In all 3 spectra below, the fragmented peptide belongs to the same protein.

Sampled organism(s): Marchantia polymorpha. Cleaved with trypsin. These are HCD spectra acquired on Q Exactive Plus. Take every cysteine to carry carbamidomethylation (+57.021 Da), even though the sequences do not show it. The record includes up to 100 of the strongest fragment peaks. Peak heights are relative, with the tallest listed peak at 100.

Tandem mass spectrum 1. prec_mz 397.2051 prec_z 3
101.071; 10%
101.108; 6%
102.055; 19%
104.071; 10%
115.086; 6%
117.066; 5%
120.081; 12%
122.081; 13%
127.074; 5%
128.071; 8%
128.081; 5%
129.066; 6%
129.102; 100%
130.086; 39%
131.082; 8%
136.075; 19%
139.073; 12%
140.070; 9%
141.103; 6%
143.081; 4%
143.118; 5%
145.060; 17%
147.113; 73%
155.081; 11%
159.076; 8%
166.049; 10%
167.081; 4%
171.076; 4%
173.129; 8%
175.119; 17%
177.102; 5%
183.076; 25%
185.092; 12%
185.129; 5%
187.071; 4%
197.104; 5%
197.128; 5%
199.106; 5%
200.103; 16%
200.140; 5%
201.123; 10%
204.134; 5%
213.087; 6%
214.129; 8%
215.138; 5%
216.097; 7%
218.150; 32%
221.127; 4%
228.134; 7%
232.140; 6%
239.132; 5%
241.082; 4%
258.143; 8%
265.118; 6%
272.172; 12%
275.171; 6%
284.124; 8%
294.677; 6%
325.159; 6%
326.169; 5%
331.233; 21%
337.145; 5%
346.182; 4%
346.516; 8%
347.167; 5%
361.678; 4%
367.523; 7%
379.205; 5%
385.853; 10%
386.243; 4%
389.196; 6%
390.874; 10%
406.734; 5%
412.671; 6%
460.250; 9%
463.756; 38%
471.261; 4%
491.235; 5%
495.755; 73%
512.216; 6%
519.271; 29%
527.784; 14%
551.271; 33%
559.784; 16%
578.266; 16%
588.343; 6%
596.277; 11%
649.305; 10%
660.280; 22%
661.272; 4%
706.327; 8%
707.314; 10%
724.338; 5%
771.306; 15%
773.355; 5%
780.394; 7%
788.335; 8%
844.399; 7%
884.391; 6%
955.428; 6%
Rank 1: AQGRPM(+15.99)SDIAK (99%)
Peak identities:
| m/z | ion |
|---|---|
| 101.071 | Imm-Q |
| 101.108 | Imm-K |
| 129.102 | y1-H2O |
| 130.086 | y1-NH3 |
| 147.113 | y1 |
| 183.076 | b2-NH3 |
| 200.103 | b2 |
| 200.140 | y2-H2O |
| 201.123 | y2-NH3 |
| 218.150 | y2 |
| 258.143 | y5-H2O++ |
| 331.233 | y3 |
| 389.196 | y7++ |
| 463.756 | y9-CH4SO++ |
| 495.755 | y9++ |
| 527.784 | y10-CH4SO++ |
| 551.271 | y10-NH3++ |
| 559.784 | y10++ |
| 955.428 | b9-NH3 |

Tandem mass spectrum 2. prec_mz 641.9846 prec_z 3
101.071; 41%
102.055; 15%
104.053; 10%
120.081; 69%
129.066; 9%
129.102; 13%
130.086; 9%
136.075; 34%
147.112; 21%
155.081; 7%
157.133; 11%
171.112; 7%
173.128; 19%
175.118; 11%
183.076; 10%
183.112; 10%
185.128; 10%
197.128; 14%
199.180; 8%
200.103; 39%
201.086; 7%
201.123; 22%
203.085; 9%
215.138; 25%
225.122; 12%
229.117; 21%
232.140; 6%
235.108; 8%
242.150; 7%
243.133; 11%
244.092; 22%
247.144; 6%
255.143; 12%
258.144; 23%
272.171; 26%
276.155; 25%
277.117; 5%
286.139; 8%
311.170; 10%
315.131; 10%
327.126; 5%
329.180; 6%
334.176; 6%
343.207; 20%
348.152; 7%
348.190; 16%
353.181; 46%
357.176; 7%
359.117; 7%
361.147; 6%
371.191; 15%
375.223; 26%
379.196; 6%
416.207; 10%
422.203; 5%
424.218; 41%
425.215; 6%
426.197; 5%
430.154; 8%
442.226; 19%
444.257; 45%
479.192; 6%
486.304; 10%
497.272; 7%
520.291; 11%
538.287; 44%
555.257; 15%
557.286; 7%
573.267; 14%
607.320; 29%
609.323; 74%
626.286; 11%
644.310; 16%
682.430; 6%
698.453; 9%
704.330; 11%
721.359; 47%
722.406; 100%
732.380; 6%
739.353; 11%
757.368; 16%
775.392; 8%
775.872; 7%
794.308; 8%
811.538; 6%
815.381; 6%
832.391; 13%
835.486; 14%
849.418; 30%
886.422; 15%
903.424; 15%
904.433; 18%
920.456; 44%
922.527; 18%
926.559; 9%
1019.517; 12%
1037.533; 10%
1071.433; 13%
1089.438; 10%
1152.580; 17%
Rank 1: ELQAMAQDDSILAYVEK (99%)
Peak identities:
| m/z | ion |
|---|---|
| 101.071 | Imm-Q |
| 102.055 | a1 |
| 104.053 | Imm-M |
| 129.102 | y1-H2O |
| 130.086 | y1-NH3 |
| 136.075 | Imm-Y |
| 147.112 | y1 |
| 157.133 | LA-CO internal |
| 173.128 | SI-CO internal |
| 183.112 | SI-H2O internal |
| 185.128 | LA internal |
| 200.103 | QA internal |
| 201.123 | SI internal |
| 203.085 | AM internal |
| 215.138 | a2 |
| 225.122 | b2-H2O |
| 229.117 | VE internal |
| 235.108 | AY internal |
| 242.150 | LQ internal |
| 243.133 | b2 |
| 258.144 | y2-H2O |
| 276.155 | y2 |
| 315.131 | AQD internal |
| 334.176 | AYV internal |
| 348.190 | LAY internal |
| 353.181 | b3-H2O |
| 359.117 | QDD internal |
| 371.191 | b3 |
| 375.223 | y3 |
| 424.218 | b4-H2O |
| 430.154 | AQDD internal |
| 442.226 | b4 |
| 538.287 | y4 |
| 555.257 | b5-H2O |
| 573.267 | b5 |
| 609.323 | y5 |
| 626.286 | b6-H2O |
| 644.310 | b6 |
| 722.406 | y6 |
| 832.391 | y15-H2O++ |
| 835.486 | y7 |
| 922.527 | y8 |
| 1037.533 | y9 |
| 1071.433 | b10-H2O |
| 1089.438 | b10 |
| 1152.580 | y10 |
Probably co-isolated: DQLDIVIPTIR, 2+, precursor 641.87. Ions: y1 175.118, b2 244.092, b3 357.176, y4 486.304, y6 698.453, y7 811.538, y8 926.559

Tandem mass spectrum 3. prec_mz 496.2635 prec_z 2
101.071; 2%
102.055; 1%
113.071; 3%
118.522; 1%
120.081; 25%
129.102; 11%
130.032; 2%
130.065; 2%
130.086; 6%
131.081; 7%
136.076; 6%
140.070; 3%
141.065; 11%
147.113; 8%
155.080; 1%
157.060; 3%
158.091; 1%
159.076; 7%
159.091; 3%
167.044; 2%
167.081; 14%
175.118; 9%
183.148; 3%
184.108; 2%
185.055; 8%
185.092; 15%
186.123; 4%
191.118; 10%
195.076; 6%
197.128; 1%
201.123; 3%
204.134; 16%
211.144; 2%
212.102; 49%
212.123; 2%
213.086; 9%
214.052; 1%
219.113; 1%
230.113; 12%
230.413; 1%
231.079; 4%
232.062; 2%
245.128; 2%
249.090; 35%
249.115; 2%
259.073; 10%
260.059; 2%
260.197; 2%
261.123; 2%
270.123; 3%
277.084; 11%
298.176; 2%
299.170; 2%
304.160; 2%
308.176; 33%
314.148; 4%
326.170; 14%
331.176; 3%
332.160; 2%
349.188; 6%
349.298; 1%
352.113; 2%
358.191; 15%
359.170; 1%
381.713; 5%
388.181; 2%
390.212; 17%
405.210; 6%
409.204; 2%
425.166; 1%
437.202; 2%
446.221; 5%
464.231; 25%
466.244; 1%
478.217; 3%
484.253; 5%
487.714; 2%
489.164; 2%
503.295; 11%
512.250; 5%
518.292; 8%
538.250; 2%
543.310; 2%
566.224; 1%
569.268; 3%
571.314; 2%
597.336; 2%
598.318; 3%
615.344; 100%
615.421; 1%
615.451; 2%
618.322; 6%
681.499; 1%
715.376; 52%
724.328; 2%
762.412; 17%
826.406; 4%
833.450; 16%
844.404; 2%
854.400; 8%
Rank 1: GTAFPLTER (99%)
Peak identities:
| m/z | ion |
|---|---|
| 102.055 | Imm-E |
| 120.081 | Imm-F |
| 131.081 | a2 |
| 141.065 | b2-H2O |
| 158.091 | y1-NH3 |
| 159.076 | b2 |
| 175.118 | y1 |
| 183.148 | PL-CO internal |
| 191.118 | AF-CO internal |
| 211.144 | PL internal |
| 212.102 | b3-H2O |
| 219.113 | AF internal |
| 230.113 | b3 |
| 245.128 | FP internal |
| 299.170 | y5-H2O++ |
| 304.160 | y2 |
| 308.176 | y5++ |
| 359.170 | b4-H2O |
| 381.713 | y6++ |
| 388.181 | y3-NH3 |
| 405.210 | y3 |
| 518.292 | y4 |
| 597.336 | y5-H2O |
| 598.318 | y5-NH3 |
| 615.344 | y5 |
| 762.412 | y6 |
| 833.450 | y7 |
Probably co-isolated: M(+15.99)EPDLWGK, 2+, precursor 496.23. Ions: y1 147.113, y2 204.134, b2 277.084, y3 390.212, b4 489.164, y4 503.295, y5 618.322, y6 715.376

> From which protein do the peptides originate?
Malic enzyme (AXG93_473s1040, A0A176W3M0).

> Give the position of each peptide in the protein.
GTAFPLTER (59-67), AQGRPMSDIAK (328-338), ELQAMAQDDSILAYVEK (593-609).

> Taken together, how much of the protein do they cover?
Sequence coverage is 6% (37 of 623 residues).